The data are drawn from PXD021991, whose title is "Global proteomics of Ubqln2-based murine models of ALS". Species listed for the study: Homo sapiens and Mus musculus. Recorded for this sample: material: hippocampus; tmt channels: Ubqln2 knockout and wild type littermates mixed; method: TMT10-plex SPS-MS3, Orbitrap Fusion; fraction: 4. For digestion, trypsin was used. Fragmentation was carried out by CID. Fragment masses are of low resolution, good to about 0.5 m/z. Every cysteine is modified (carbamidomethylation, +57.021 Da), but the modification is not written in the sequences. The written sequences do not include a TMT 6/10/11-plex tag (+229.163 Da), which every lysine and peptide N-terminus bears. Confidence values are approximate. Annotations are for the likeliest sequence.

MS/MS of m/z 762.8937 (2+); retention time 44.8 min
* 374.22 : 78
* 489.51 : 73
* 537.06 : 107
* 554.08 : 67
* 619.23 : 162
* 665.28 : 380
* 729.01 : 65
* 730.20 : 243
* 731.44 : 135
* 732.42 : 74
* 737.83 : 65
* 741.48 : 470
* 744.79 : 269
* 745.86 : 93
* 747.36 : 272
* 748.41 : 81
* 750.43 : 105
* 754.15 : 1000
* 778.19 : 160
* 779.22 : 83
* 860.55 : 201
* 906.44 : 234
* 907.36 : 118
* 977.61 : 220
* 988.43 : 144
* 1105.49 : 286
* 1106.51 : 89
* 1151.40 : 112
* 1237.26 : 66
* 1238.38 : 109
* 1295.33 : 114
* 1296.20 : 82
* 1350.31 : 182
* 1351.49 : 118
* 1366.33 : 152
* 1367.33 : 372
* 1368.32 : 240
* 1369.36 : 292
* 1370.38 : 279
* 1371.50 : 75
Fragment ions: 754.15 precursor-H2O 2+, 665.28 b4, 1105.49 b8, 747.36 y6, 730.20 y6-NH3, 906.44 b6, 977.61 b7, 860.55 y7, 619.23 y5, 778.19 b5, 988.43 y8, 907.36 b6 M+1, 1151.40 y9, 1238.38 y10, 537.06 b3, 1106.51 b8 M+1, 779.22 b5 M+1, 748.41 y6 M+1, 374.22 b2
Potential peptides: {"GSYQLQAQMNR": 0.99}
PTMs: only the fixed ones
Formula: C61[13C]4H106N19[15N]O20S
Monoisotopic mass: 1523.7718 Da
Explained intensity: 55%
Bond coverage: 8 of 10
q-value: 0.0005
Precursor neutral mass: 1523.773 Da